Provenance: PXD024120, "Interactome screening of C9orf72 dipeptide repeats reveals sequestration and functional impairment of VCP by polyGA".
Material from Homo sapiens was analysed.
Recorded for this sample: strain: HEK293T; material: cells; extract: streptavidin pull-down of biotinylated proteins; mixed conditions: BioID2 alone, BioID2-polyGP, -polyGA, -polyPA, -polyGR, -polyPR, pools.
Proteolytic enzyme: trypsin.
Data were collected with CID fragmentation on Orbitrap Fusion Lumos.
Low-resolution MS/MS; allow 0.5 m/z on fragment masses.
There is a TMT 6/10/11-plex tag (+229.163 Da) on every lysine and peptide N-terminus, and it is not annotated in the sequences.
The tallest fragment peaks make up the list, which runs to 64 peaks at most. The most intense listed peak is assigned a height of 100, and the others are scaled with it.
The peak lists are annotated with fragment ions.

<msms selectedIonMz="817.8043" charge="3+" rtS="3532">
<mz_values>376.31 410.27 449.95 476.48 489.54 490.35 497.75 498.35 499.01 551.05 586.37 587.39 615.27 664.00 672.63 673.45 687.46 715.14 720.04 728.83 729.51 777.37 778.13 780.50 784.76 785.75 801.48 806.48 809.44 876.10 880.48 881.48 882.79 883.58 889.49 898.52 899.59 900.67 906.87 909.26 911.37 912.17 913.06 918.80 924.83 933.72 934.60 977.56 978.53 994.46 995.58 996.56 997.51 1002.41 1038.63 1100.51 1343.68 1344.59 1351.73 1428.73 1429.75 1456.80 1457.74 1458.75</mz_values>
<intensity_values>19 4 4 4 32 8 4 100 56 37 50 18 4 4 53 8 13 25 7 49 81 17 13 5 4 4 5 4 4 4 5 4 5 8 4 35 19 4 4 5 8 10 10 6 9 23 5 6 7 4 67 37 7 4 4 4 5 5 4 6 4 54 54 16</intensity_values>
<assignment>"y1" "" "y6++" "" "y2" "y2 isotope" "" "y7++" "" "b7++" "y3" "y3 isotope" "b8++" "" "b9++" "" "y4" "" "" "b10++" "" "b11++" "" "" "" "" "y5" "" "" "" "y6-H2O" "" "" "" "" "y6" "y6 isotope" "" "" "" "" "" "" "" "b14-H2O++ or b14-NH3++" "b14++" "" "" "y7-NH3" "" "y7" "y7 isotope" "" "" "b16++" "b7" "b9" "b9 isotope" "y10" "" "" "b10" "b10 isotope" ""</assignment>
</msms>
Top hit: LRPELFDENLPPNTPLK
How sure: secure, 99%
PTMs: only the fixed ones | Molecular formula: C107[13C]8H185N25[15N]2O31 | Theoretical neutral mass: 2450.3939 Da | Precursor error: -1.1 ppm | Bonds covered: 10 of 16 | From protein: Proliferation marker protein Ki-67 (MKI67, P46013) | Location: 512-528 | Organism: Homo sapiens | Cleavage: one end was not made by the enzyme | Order not shown by the fragments: L1-D7